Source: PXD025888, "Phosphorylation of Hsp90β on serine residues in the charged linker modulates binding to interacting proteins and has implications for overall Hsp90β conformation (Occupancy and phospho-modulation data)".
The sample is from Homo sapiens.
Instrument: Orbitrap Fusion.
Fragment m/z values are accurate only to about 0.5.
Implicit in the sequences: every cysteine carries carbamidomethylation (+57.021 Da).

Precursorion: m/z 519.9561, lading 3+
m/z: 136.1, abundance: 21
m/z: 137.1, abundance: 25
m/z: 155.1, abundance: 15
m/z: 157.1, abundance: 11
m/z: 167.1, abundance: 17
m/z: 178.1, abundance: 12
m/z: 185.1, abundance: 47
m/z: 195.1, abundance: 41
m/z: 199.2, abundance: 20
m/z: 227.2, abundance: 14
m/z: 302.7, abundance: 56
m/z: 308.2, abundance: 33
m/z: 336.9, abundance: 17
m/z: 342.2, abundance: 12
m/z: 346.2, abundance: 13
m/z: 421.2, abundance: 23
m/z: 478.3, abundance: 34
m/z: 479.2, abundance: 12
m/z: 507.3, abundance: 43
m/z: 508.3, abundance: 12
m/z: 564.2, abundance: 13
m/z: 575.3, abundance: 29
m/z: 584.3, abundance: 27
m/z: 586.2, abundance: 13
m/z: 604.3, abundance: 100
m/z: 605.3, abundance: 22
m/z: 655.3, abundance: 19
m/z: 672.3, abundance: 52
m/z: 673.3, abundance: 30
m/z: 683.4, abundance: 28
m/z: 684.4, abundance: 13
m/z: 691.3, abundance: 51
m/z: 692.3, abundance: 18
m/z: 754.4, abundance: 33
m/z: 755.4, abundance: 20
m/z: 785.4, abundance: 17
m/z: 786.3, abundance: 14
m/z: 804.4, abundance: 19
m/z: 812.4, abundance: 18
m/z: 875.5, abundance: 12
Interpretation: GHLLYVALSPGQHR(+10)
Assignment confidence: 99%
Modified residues: a heavy SILAC label on R14; Theoretical neutral mass: 1556.8451 Da; Cleavages seen: 10 of 13; Protein match: Phosphoribosylformylglycinamidine synthase (PFAS, O15067); Residues: 849-862; Precursor neutral mass: 1556.846 Da; Stretches of unproven order: G1-H2, G11-H13
Marked peaks:
136.1: imm Y
155.1: b3++
167.1: a2 or y1-H2O
185.1: y1
195.1: b2
302.7: y5++
308.2: b3
342.2: b6++
346.2: y6++
421.2: b4
478.3: b9++
507.3: y4
508.3: y4 13C
584.3: b5
586.2: y5-H2O
604.3: y5
605.3: y5 13C
683.4: b6
684.4: b6 13C
691.3: y6
692.3: y6 13C
754.4: b7
755.4: b7 13C
804.4: y7
875.5: y8